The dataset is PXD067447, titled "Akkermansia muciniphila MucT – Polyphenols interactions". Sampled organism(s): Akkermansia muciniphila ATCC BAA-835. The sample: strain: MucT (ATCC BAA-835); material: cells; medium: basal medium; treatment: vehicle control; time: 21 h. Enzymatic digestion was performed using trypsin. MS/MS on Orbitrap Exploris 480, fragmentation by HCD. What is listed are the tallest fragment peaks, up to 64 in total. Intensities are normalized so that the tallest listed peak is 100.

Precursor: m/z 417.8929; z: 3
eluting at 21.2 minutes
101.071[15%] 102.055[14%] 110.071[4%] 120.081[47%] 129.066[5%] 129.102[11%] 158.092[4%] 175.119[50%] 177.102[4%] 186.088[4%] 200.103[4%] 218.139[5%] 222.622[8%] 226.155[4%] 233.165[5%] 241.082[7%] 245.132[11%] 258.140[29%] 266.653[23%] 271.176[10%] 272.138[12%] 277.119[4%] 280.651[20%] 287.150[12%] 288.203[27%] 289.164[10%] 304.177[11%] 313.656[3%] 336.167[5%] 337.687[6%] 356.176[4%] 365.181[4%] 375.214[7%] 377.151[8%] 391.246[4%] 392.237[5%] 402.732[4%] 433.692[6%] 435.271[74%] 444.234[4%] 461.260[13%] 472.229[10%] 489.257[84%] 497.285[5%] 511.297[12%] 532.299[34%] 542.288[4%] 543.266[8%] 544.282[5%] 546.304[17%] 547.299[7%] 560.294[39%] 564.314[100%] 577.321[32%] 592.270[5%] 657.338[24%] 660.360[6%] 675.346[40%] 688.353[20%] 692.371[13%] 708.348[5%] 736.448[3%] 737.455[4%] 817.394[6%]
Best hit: FRANAQEFIR
Match confidence: 0.99
PTMs: none
Calculated monoisotopic mass: 1250.6520 Da
Matched intensity: 75%
Backbone bonds with an ion: 8 of 9
Species: Akkermansia muciniphila
Annotation: 101.071 [imm(Q)]; 102.055 [imm(E)]; 120.081 [imm(F)]; 158.092 [y1-NH3]; 175.119 [y1]; 186.088 [int AN]; 200.103 [int AQ]; 218.139 [y3^2]; 245.132 [b4^2]; 271.176 [y2-NH3]; 272.138 [b5-NH3^2]; 277.119 [int EF]; 280.651 [b5^2]; 287.150 [b2-NH3]; 288.203 [y2]; 304.177 [b2]; 336.167 [b6-NH3^2]; 337.687 [y5-H2O^2]; 375.214 [b3]; 435.271 [y3]; 461.260 [a4]; 472.229 [b4-NH3]; 489.257 [b4]; 532.299 [a5]; 542.288 [b5-H2O]; 543.266 [b5-NH3]; 544.282 [y9-NH3^2]; 546.304 [y4-H2O]; 560.294 [b5]; 564.314 [y4]; 660.360 [a6]; 675.346 [y5-NH3]; 688.353 [b6]; 692.371 [y5]; 817.394 [b7]